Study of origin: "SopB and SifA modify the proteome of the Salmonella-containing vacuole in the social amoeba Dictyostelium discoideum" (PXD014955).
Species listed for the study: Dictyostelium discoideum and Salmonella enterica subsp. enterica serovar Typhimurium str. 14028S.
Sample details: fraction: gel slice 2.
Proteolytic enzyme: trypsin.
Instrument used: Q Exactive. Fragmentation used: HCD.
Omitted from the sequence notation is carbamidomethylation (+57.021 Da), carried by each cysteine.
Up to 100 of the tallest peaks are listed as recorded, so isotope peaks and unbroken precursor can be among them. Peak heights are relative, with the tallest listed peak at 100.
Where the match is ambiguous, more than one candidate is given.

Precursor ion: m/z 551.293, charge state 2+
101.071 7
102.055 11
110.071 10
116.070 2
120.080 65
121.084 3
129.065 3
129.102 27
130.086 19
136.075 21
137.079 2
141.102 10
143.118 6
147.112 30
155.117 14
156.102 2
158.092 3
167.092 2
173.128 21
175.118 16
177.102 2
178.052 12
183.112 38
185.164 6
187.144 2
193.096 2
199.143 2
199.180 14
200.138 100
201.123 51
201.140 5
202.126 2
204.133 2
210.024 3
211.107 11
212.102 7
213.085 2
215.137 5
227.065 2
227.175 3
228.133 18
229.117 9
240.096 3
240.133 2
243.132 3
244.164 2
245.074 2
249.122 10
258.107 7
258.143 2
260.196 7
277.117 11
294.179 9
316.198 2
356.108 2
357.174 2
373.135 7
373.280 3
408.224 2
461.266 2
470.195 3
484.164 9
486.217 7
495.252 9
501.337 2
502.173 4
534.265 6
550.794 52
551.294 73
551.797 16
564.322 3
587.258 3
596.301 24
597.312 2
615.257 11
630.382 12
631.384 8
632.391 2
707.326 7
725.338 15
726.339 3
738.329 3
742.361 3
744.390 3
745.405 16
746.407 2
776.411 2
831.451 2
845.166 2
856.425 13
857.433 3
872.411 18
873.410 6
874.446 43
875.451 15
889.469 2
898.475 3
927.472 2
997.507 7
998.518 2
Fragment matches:
* 147.11 = y_1 +K
* 260.20 = y_2 +I
* 373.28 = y_3 +L
* 501.34 = y_4 +Q
* 630.38 = y_5 +E
* 745.41 = y_6 +D
* 874.45 = y_7 +E
* 228.13 = b_2 +NI
* 357.17 = b_3 +E
* 129.10 = y_1-18
* 130.09 = y_1-17
* 211.11 = b_2-17
* 200.14 = a_2
* 551.29 = precursor^2
* 373.14 = int. DEQ
* 486.22 = int. DEQL
* 502.17 = int. EDEQ
* 101.07 = imm. Q
* 102.06 = imm. E
* 201.14 = a_2 M+1
* 551.80 = precursor^2 M+1
* 631.38 = y_5 M+1
* 632.39 = y_5 M+2
* 746.41 = y_6 M+1
* 875.45 = y_7 M+1
Proposed sequence: NIEDEQLIK
Probability correct: 99%
Mods: none; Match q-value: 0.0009; From protein: Uncharacterized protein (DDB_G0288947, Q54I73); Neutral mass: 1100.571 Da; Stretches of unproven order: N1-I2
Another precursor seems to contribute: EVFETSNFK (2+, m/z 550.77): b_2 229.12, y_2 294.18, y_3 408.22, y_4 495.25, y_5 596.30, y_6 725.34, y_7 872.41